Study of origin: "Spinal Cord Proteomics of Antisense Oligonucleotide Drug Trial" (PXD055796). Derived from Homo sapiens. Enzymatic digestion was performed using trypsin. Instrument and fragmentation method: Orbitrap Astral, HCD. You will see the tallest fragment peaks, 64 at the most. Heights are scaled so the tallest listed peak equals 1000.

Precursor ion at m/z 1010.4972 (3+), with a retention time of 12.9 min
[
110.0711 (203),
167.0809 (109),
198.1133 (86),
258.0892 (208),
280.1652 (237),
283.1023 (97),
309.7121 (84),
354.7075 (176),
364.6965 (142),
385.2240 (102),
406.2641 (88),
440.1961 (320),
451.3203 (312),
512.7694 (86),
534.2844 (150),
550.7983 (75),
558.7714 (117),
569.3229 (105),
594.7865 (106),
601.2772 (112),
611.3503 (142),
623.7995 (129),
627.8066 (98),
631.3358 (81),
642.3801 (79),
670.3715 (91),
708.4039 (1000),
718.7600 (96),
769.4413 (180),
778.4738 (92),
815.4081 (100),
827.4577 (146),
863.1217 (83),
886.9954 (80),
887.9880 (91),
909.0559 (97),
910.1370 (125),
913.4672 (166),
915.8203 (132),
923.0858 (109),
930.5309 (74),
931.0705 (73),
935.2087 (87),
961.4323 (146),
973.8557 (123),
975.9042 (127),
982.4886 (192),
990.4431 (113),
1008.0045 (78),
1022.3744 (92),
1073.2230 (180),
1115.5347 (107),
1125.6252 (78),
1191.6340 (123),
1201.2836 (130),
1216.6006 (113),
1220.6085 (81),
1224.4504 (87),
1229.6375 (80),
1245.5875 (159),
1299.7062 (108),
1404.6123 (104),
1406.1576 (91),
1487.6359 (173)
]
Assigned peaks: [(354.7075, "y3²⁺"), (406.2641, "b1"), (451.3203, "y1"), (569.3229, "b2"), (611.3503, "y2"), (631.3358, "y8-NH3²⁺"), (642.3801, "a3"), (670.3715, "b3"), (708.4039, "y3"), (769.4413, "b4"), (1115.5347, "b7"), (1404.6123, "b9"), (1487.6359, "b10-H2O")]
Call: (+304.21)-TYTVGC(+57.02)EEC(+57.02)TVFPC(+57.02)LSIPC(+57.02)K(+304.21)
Conf.: 0.90
Modified residues: a TMTpro tag on the N-terminus, carbamidomethylation on C6, carbamidomethylation on C9, carbamidomethylation on C14, carbamidomethylation on C19 and a TMTpro tag on K20; Molecular formula: C119[13C]14H211N27[15N]4O40S4; Precursor mass error: +1.1 ppm; Cleavages seen: 9 of 19; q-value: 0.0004; Taxon: Homo sapiens; Residues whose order the peaks leave open: G5-E7, E8-C9, T10-I17